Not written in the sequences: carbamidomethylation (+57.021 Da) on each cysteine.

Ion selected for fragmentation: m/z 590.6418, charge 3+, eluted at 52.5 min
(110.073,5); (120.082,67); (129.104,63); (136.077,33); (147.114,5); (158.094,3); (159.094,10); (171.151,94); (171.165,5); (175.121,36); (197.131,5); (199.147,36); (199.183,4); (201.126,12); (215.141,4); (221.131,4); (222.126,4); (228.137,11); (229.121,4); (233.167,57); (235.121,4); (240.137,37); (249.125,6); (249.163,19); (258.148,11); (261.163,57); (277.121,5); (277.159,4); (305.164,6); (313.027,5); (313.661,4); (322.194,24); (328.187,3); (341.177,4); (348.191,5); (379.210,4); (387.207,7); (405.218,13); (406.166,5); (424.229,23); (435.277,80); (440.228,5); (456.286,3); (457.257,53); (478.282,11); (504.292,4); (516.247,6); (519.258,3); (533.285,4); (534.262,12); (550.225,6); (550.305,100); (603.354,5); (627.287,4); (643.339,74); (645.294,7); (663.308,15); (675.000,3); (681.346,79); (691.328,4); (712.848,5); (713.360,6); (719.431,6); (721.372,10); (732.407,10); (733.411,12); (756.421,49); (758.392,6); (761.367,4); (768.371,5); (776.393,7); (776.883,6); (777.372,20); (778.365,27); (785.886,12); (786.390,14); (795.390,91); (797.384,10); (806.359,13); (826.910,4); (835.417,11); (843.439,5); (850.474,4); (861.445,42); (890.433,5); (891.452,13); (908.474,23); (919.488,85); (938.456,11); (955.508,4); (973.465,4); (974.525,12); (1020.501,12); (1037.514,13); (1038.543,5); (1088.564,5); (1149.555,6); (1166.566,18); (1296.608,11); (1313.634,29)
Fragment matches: 175.121 = y1, 322.194 = y2, 435.277 = y3, 550.305 = y4, 681.346 = y5, 341.177 = y5²⁺, 795.390 = y6, 908.474 = y7, 1037.514 = y8, 519.258 = y8²⁺, 1166.566 = y9, 1313.634 = y10, 721.372 = y11²⁺, 733.411 = b6, 158.094 = y1-NH3, 305.164 = y2-NH3, 777.372 = y6-H2O, 778.365 = y6-NH3, 891.452 = y7-NH3, 1020.501 = y8-NH3, 1296.608 = y10-NH3, 712.848 = y11-NH3²⁺, 387.207 = KFE-H2O internal, 405.218 = KFE internal, 406.166 = FEE internal, 534.262 = KFEE internal, 120.082 = F immonium
Interpretation: TRAKFEELNMDLFR [99%]
Modified residues: none; Precursor mass error: +5.9 ppm; Explained intensity: 40%; Bond coverage: 11 of 13; Residues whose order the peaks leave open: T1-A3

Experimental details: Source organism: Homo sapiens. The technique used to fragment the peptides was HCD.